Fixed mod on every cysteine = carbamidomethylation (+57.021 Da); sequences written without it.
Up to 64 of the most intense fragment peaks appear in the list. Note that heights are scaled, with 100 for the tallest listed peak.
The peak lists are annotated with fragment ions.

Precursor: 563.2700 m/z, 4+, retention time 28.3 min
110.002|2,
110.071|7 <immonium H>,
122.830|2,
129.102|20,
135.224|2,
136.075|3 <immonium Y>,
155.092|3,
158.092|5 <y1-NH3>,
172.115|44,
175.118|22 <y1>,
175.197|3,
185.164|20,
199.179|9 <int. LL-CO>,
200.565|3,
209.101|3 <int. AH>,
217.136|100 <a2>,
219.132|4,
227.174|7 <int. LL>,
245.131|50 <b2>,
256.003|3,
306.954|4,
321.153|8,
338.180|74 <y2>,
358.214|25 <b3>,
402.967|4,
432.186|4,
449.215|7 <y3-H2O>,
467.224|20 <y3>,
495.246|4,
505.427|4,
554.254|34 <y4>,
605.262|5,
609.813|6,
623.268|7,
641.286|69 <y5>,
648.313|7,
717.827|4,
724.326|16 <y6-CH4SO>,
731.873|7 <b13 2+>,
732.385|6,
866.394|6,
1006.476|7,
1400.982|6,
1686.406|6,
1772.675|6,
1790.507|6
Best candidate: MLLVTKAHHSSQEM(ox)SSEYR [highly likely, 90%]
Modifications: oxidation on M14; Molecular formula: C94H152N28O32S2; Calculated mass: 2249.0569 Da; Explained intensity: 69%; Bond coverage: 8 of 18; Taxon: Homo sapiens; Observed mass: 2249.051 Da; Order not shown by the fragments: M1-L2, V4-E13

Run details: The sample derives from Homo sapiens. Proteolysis was carried out with trypsin. Peptides were fragmented with HCD.